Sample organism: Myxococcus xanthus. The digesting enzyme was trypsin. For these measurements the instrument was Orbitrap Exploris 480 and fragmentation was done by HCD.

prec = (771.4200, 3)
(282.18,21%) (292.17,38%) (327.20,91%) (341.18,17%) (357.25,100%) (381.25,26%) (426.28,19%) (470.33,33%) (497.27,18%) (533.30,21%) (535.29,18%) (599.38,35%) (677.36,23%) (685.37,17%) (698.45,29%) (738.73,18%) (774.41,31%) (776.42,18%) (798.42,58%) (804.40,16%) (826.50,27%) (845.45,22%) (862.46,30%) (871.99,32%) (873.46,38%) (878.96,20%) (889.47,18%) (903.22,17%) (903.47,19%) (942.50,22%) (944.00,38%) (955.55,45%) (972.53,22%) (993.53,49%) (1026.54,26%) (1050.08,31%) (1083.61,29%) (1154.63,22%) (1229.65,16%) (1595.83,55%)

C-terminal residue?
That is lysine (K).

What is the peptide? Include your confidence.
VNIVYKPATGN[Deamidated]AQEQVELPLK - 0.90

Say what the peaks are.
* 292.17 = YK internal
* 327.20 = b3
* 357.25 = y3
* 426.28 = b4
* 470.33 = y4
* 533.30 = y9-H2O++
* 599.38 = y5
* 698.45 = y6
* 798.42 = y15++
* 826.50 = y7
* 862.46 = y16++
* 944.00 = y17++
* 955.55 = y8
* 993.53 = y18++
* 1050.08 = y19++
* 1083.61 = y9
* 1229.65 = b12
* 1595.83 = y15

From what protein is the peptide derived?
Type VI secretion system contractile sheath small subunit (tssB, A0A4Y6B727), residues 13 to 33.

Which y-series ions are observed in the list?
y3, y4, y5, y6, y7, y8, y9, y15, y16, y17, y18 and y19.